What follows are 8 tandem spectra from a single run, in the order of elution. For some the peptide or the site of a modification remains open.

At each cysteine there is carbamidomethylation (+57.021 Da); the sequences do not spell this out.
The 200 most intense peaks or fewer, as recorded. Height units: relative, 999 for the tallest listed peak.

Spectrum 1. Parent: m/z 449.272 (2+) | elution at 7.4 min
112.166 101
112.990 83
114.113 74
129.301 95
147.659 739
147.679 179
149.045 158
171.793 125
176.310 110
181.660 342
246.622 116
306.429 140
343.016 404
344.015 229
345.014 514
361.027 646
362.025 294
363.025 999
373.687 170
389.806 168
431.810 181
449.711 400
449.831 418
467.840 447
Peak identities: no ion series assigned
What it could be: none found
Precursor neutral mass: 896.529 Da

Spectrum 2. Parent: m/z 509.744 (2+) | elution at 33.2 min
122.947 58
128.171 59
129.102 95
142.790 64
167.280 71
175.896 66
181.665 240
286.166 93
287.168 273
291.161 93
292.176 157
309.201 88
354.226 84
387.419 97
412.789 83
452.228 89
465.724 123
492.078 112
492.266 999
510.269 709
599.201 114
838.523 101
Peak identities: no ion series assigned
What it could be: unassigned
Precursor neutral mass: 1017.473 Da

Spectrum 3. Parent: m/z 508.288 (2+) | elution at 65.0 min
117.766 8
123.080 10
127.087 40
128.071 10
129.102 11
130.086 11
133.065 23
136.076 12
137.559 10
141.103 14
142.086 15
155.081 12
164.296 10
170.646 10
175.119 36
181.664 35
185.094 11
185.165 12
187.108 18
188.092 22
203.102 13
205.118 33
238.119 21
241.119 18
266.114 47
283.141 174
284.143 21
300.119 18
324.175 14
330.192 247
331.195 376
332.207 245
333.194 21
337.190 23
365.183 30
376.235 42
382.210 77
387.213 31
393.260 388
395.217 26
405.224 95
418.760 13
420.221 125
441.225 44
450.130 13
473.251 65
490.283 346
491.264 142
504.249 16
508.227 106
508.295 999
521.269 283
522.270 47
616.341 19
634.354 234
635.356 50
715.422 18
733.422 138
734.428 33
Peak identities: no ion series assigned
What it could be: no peptide assigned
Precursor neutral mass: 1014.561 Da

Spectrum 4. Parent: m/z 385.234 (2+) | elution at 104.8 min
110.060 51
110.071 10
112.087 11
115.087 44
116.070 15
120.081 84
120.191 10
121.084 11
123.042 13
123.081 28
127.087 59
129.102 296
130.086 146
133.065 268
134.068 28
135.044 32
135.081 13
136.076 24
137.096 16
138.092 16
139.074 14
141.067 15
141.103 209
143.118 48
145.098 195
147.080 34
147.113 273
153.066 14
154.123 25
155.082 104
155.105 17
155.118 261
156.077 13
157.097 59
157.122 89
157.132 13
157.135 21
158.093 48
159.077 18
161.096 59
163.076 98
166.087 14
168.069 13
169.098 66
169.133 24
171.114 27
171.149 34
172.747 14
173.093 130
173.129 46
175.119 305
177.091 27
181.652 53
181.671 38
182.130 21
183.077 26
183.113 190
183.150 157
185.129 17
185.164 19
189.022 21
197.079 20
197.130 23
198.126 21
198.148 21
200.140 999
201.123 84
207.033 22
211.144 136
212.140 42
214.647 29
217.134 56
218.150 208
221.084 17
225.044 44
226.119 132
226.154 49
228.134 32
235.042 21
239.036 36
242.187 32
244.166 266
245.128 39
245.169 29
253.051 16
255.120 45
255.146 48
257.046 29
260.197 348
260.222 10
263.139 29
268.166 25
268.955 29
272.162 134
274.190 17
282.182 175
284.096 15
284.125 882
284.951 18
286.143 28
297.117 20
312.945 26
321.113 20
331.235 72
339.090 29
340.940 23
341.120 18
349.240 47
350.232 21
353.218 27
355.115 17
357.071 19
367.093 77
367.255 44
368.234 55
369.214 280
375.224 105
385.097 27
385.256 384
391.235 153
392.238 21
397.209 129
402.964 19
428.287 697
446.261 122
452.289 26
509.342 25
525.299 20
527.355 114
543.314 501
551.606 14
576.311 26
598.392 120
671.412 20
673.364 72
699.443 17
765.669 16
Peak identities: no ion series assigned
What it could be: no reliable match
Precursor neutral mass: 768.453 Da

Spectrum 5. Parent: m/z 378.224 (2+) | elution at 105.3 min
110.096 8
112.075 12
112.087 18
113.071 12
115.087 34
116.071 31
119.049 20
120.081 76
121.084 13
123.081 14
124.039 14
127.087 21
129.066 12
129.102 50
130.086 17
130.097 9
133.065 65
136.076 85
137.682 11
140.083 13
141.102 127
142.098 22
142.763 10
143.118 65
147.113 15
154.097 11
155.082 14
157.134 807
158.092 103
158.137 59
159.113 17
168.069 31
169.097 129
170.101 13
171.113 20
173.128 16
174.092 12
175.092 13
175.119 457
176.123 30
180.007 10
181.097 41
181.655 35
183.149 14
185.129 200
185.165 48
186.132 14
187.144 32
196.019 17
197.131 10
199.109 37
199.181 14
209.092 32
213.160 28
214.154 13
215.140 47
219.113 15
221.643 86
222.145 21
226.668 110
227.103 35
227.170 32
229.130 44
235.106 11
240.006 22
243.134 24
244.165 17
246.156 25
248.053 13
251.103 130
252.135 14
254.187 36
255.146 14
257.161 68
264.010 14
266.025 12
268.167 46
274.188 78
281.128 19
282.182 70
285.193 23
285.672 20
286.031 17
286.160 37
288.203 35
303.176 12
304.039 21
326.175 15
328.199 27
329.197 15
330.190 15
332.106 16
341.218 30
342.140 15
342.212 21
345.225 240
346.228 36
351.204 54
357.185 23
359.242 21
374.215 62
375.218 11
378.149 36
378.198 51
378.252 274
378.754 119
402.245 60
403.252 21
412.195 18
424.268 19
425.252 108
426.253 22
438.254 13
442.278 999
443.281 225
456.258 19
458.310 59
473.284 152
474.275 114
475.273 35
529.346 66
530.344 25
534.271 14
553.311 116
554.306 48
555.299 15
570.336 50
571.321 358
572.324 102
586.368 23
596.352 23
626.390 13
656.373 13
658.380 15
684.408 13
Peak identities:
175.119 → y1 +R
274.188 → y2 +V
345.225 → y3 +A
442.278 → y4 +P
221.643 → y4++
571.321 → y5 +E
286.160 → y5++
684.408 → y6 +L
185.129 → b2 +AL
158.092 → y1-NH3
257.161 → y2-NH3
328.199 → y3-NH3
424.268 → y4-H2O
425.252 → y4-NH3
553.311 → y5-H2O
157.134 → a2
141.102 → internal PA-CO
143.118 → internal AV-CO
169.097 → internal PA
171.113 → internal AV
199.109 → internal EP-CO
209.092 → internal EP-H2O
215.140 → internal LE-CO
227.103 → internal EP
243.134 → internal LE
268.167 → internal PAV
112.087 → imm. R-NH3
158.137 → a2 M+1
170.101 → internal PA M+1
176.123 → y1 M+1
186.132 → b2 M+1
222.145 → y4++ M+1
346.228 → y3 M+1
426.253 → y4-NH3 M+1
443.281 → y4 M+1
572.324 → y5 M+1
What it could be:
1) ALEPAVR (fairly confident)
Explained intensity: 60%
Bond coverage: 6 of 6
Precursor neutral mass: 754.433 Da

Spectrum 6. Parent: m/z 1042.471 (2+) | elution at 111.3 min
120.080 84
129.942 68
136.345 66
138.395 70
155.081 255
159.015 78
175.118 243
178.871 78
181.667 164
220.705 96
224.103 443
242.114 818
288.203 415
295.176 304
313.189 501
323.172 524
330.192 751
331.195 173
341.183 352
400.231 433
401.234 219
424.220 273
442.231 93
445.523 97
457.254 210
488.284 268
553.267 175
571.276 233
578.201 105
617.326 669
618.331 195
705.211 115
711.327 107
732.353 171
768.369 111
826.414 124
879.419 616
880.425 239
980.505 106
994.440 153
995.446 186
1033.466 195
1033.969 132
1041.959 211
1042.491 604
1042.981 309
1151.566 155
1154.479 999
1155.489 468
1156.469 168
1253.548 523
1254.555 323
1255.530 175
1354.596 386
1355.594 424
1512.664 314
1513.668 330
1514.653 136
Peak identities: no ion series assigned
What it could be: none found
Precursor neutral mass: 2082.927 Da

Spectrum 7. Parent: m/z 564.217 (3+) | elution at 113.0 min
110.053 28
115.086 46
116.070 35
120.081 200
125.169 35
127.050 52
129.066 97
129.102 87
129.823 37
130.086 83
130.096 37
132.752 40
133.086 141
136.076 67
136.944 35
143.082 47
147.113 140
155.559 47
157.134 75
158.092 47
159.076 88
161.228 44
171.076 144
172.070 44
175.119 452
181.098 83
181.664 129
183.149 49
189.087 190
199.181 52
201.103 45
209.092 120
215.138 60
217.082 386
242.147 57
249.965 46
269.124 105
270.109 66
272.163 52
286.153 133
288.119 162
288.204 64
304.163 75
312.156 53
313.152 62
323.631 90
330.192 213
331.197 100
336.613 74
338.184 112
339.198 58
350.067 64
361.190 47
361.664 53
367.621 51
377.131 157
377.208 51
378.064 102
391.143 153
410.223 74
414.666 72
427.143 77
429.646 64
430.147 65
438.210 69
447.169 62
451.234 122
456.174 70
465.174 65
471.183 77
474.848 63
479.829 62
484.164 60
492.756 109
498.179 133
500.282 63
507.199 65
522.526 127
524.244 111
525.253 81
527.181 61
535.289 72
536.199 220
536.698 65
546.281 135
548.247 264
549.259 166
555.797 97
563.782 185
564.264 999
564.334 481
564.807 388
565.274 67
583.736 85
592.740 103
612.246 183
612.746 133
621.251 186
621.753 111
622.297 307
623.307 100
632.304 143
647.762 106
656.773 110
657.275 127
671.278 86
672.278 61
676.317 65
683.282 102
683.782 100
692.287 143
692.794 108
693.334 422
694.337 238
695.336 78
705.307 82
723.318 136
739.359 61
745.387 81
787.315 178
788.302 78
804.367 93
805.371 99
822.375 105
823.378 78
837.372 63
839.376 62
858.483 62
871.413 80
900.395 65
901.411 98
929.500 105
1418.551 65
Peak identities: no ion series assigned
What it could be: unidentified
Precursor neutral mass: 1689.629 Da

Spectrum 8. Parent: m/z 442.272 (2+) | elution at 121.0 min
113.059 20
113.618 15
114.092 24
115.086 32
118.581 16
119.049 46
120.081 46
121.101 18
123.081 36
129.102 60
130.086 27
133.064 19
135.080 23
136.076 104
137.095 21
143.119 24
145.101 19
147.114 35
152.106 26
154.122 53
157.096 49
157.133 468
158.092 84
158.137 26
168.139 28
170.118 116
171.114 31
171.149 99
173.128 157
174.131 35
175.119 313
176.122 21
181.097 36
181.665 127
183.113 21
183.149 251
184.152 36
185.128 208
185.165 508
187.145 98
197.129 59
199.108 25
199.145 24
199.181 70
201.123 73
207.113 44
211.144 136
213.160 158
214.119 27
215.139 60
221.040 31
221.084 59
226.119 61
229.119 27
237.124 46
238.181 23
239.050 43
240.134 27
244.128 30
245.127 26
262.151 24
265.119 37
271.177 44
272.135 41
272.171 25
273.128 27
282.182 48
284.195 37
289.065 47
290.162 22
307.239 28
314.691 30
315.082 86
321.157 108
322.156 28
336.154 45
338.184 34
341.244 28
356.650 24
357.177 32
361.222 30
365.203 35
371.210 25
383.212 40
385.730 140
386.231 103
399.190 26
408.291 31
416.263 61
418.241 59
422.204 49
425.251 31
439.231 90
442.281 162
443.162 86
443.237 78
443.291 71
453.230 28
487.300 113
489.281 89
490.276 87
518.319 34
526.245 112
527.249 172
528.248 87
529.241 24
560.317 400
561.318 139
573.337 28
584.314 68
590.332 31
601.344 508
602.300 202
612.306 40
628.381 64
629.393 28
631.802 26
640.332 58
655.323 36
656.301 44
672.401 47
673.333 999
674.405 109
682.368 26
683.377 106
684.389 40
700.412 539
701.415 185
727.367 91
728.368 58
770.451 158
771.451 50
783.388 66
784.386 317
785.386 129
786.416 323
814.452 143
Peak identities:
175.119 → y1 +R
489.281 → y4 +TVN
560.317 → y5 +A
770.451 → y7 +PL
385.730 → y7++
211.144 → b2 +IP
158.092 → y1-NH3
272.135 → y2-NH3
183.149 → a2
176.122 → y1 M+1
184.152 → a2 M+1
386.231 → y7++ M+1
561.318 → y5 M+1
771.451 → y7 M+1
What it could be:
1) IPLATVNR (leaning)
Precursor neutral mass: 882.529 Da
Probable second peptide in the scan: VLAYTYR, 2+, precursor 443.25. Ions: b2 213.160, b3 284.195, y2 338.184, y3 439.231, y5 673.333, y6 786.416

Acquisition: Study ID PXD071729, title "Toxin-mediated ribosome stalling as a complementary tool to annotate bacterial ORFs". The sample derives from Mycobacterium tuberculosis H37Rv. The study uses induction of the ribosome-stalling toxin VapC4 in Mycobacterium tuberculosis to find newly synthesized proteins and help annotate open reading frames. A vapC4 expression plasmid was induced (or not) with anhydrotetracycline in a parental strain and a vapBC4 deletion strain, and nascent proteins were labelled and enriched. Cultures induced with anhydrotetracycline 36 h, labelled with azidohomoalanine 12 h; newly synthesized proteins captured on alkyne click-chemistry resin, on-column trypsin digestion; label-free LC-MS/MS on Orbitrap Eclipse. The sample was digested using trypsin. Note that the instrument was Orbitrap Eclipse.